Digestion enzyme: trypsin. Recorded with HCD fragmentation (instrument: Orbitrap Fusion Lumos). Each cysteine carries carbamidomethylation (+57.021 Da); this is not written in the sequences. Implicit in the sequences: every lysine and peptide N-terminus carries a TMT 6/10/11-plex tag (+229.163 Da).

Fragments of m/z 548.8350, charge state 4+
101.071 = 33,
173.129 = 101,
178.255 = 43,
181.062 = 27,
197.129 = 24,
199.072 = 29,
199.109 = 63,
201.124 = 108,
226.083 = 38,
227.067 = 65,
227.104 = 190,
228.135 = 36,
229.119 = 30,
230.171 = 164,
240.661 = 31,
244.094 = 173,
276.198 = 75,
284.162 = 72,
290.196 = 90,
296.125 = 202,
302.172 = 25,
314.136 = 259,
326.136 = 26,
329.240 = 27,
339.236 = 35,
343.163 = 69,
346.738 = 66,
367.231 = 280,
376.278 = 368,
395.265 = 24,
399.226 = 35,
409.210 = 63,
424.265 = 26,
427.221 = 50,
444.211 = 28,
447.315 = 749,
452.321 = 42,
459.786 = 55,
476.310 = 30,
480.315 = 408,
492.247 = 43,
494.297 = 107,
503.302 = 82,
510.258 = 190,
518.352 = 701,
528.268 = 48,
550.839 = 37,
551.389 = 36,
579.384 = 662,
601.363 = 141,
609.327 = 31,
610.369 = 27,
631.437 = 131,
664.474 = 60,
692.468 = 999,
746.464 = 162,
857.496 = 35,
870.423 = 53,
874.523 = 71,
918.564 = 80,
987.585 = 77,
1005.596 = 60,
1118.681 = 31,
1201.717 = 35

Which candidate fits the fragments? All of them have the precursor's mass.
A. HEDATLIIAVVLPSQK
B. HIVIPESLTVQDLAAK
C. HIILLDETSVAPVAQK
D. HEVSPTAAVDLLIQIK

B, HIVIPESLTVQDLAAK.

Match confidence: high
Peak labels: {"b4": 692.468, "y2": 447.315, "y3": 518.352, "b3": 579.384, "b2": 480.315, "y1": 376.278, "b1": 367.231, "int(PES)": 314.136, "int(PES-H2O)": 296.125, "int(PE)": 227.104, "int(QD)": 244.094, "whole tag": 230.171, "y5": 746.464, "b9-H2O++": 601.363, "y4": 631.437, "int(SL)": 201.124, "b7-H2O++": 494.297, "int(SL-CO)": 173.129, "b3++": 290.196, "b7++": 503.302, "b6": 918.564, "b7-H2O": 987.585, "int(SLT-H2O)": 284.162, "y6": 874.523, "int(VQD)": 343.163, "b4++": 346.738, "int(PE-CO)": 199.109, "b7": 1005.596, "a4": 664.474, "b6++": 459.786, "int(IPES)": 427.221, "int(PESLT)": 528.268, "a2": 452.321, "b8-H2O++": 550.839, "a3": 551.389, "int(VQ)": 228.135, "b9-H2O": 1201.717, "a1": 339.236, "y6-NH3": 857.496, "Q immonium": 101.071, "b2++": 240.661, "b8": 1118.681, "int(DL)": 229.119, "int(TVQD)": 444.211, "b9++": 610.369, "int(SLT)": 302.172, "b5++": 395.265}